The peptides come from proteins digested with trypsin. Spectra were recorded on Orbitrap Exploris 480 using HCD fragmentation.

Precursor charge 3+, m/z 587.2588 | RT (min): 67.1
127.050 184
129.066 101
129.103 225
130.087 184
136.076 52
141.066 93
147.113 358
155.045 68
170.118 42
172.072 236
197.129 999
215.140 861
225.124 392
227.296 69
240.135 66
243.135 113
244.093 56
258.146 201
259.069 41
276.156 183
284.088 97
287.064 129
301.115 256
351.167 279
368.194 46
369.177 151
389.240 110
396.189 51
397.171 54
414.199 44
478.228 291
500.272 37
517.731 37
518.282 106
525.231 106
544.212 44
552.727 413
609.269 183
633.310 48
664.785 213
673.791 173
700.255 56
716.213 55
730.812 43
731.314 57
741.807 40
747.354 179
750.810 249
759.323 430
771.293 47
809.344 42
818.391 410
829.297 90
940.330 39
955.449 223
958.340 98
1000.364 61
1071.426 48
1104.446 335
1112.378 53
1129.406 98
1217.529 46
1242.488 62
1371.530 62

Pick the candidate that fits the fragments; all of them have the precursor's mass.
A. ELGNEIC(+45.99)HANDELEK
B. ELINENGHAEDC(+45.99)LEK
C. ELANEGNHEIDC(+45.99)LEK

A, which is ELGNEIC(+45.99)HANDELEK.

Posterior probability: 0.99
Assignments:
129.103 → y1-H2O
130.087 → y1-NH3
147.113 → y1
172.072 → internal GN
215.140 → a2
225.124 → b2-H2O
243.135 → b2
244.093 → internal NE
258.146 → y2-H2O
259.069 → internal C(+45.99)H-CO
276.156 → y2
287.064 → internal C(+45.99)H
301.115 → internal GNE
389.240 → y3
396.189 → b4-H2O
397.171 → b4-NH3
414.199 → b4
478.228 → y8++
500.272 → y4-H2O
518.282 → y4
525.231 → b5-H2O
544.212 → y9-NH3++
552.727 → y9++
609.269 → y10++
633.310 → y5
664.785 → y11-H2O++
673.791 → y11++
730.812 → y12++
731.314 → y12++ isotope
747.354 → y6
750.810 → y13-NH3++
759.323 → y13++
818.391 → y7
955.449 → y8
1104.446 → y9
1217.529 → y10
1242.488 → b11
1371.530 → b12